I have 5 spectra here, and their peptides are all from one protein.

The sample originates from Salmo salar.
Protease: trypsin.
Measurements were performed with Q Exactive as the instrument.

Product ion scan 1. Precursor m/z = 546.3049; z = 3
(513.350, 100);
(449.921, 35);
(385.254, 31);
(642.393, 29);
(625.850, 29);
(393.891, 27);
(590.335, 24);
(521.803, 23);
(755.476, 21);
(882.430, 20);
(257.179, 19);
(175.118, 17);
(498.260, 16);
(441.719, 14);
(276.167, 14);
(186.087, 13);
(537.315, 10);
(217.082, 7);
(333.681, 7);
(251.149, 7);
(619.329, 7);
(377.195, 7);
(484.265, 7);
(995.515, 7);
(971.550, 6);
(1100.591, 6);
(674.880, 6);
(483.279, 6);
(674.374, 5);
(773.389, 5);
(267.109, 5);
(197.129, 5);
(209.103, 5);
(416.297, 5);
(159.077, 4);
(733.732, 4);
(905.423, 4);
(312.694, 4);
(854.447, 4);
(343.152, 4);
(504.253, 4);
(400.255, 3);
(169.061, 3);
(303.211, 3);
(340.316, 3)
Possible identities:
1) TGKLHESELEPIRK | 99%
Peaks accounted for:
159.077 b2+
217.082 internal-ES
251.149 internal-LH
257.179 y4++
267.109 internal-HE
303.211 y2+
312.694 y5-H2O++
333.681 b6++
377.195 b7++
400.255 b4+
416.297 y3+
441.719 b8++
498.260 b9++
513.350 y4+
537.315 b5+
619.329 y10++
642.393 y5+
755.476 y6+
882.430 b8+
971.550 y8+
995.515 b9+
1100.591 y9+

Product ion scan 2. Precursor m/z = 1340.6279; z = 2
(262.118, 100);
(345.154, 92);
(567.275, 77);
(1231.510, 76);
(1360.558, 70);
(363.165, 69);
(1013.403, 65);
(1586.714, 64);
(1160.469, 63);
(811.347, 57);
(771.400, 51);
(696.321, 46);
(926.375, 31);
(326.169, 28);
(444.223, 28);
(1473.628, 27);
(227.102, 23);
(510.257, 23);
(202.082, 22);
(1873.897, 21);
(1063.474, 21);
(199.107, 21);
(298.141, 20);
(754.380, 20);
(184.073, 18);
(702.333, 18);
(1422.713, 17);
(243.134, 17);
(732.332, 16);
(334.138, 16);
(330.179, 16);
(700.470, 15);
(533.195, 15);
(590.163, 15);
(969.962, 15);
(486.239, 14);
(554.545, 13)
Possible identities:
1) FNTVFGEWILIEAFSDDEGYAEK | 99%
Peaks accounted for:
243.134 internal-IE
262.118 b2+
334.138 internal-FGE
345.154 b3-H2O+
363.165 b3+
444.223 b4-H2O+
510.257 y4+
567.275 y5+
696.321 y6+
811.347 y7+
926.375 y8+
1013.403 y9+
1160.469 y10+
1231.510 y11+
1360.558 y12+
1473.628 y13+
1586.714 y14+

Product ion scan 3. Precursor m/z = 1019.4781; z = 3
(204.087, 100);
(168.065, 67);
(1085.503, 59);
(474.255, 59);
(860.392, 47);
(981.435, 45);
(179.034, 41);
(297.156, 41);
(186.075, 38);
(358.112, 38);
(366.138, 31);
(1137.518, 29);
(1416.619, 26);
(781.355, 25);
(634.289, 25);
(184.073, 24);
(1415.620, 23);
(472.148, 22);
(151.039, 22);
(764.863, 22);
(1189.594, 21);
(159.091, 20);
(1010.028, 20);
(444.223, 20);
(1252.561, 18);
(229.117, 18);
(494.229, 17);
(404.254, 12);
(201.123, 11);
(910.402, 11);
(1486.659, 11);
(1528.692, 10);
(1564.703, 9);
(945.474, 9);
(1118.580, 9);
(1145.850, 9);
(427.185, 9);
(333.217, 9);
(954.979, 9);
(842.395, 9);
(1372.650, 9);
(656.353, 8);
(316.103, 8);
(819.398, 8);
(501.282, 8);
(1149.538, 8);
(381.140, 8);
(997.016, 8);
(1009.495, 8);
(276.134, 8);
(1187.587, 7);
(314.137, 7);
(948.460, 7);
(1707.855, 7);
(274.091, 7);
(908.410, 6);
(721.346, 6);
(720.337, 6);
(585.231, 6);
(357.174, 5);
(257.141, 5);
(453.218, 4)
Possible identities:
1) (pyro)-QAEC(cam)LKFPQPAQFIYDGVAEFC(cam)PETK | 99%
Peaks accounted for:
229.117 y4-NH3++
297.156 internal-QPA
357.174 b6++
444.223 internal-PAQF
472.148 b4+
474.255 y4+
501.282 internal-KFPQ
585.231 b5+
634.289 y5+
764.863 b13++
781.355 y6+
842.395 b7-H2O+
860.392 b7+
910.402 y7+
981.435 y8+
1085.503 b9+
1137.518 y10+
1252.561 y11+
1415.620 y12+
1416.619 y12+ isotope
1528.692 y13+

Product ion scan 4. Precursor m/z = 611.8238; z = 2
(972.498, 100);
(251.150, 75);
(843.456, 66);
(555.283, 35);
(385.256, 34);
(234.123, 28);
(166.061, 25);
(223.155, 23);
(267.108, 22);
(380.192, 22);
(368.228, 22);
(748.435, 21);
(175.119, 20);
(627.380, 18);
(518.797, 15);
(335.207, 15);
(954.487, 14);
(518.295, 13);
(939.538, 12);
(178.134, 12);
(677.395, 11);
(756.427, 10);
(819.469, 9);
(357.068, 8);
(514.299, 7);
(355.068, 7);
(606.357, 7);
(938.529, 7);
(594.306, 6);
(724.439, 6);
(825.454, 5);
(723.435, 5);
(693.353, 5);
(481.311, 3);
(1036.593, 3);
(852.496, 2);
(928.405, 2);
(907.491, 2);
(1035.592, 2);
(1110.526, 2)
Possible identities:
1) LHESELEPIR | 99%
Peaks accounted for:
175.119 y1+
223.155 a2+
251.150 b2+
267.108 internal-HE
368.228 y3-NH3+
380.192 b3+
385.256 y3+
514.299 y4+
555.283 y9++
627.380 y5+
756.427 y6+
843.456 y7+
954.487 y8-H2O+
972.498 y8+

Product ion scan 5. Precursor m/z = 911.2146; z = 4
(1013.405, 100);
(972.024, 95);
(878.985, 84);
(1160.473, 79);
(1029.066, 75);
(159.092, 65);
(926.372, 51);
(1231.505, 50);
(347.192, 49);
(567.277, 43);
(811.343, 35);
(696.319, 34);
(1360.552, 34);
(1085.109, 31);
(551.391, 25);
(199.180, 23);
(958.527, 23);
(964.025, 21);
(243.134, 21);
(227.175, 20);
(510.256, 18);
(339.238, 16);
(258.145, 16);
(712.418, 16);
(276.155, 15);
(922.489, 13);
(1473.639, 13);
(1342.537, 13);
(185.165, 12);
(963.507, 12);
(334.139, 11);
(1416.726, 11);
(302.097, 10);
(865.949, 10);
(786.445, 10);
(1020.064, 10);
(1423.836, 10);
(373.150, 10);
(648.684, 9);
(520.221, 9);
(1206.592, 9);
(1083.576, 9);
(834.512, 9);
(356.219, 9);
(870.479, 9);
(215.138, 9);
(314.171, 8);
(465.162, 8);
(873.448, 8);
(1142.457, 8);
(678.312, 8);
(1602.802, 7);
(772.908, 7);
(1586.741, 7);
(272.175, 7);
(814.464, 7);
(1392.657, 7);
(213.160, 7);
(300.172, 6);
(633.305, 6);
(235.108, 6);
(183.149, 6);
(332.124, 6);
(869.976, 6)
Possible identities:
1) LVKPLPADKFNTVFGEWILIEAFSDDEGYAEK | 99%
Peaks accounted for:
159.092 Imm-W
185.165 a2+
199.180 internal-IL-CO
213.160 b2+
215.138 internal-IE-CO
227.175 internal-IL
235.108 internal-FS
243.134 internal-IE
258.145 y2-H2O+
272.175 internal-WI-CO
276.155 y2+
300.172 internal-WI
302.097 internal-DEG
314.171 internal-IEA
334.139 internal-FGE
339.238 internal-KPL
347.192 y3+
356.219 internal-LIE
373.150 internal-GEW
465.162 internal-FSDD
510.256 y4+
520.221 internal-FGEW
551.391 b5+
567.277 y5+
678.312 y6-H2O+
696.319 y6+
712.418 b13++
811.343 y7+
814.464 b15++
834.512 b8+
869.976 b16-H2O++
870.479 b16-NH3++
878.985 b16++
926.372 y8+
963.507 b17-NH3++
972.024 b17++
1013.405 y9+
1085.109 b19++
1142.457 y10-H2O+
1160.473 y10+
1231.505 y11+
1342.537 y12-H2O+
1360.552 y12+
1423.836 b13+
1473.639 y13+

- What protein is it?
  Saxitoxin and tetrodotoxin-binding protein 1 (LOC106611802, A0A1S3SU51).

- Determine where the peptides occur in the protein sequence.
  LVKPLPADKFNTVFGEWILIEAFSDDEGYAEK (37-68), FNTVFGEWILIEAFSDDEGYAEK (46-68), TGKLHESELEPIRK (163-176), LHESELEPIR (166-175), QAECLKFPQPAQFIYDGVAEFCPETK (177-202).

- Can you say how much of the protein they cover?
  They cover 35% of the protein, 72 of its 207 residues.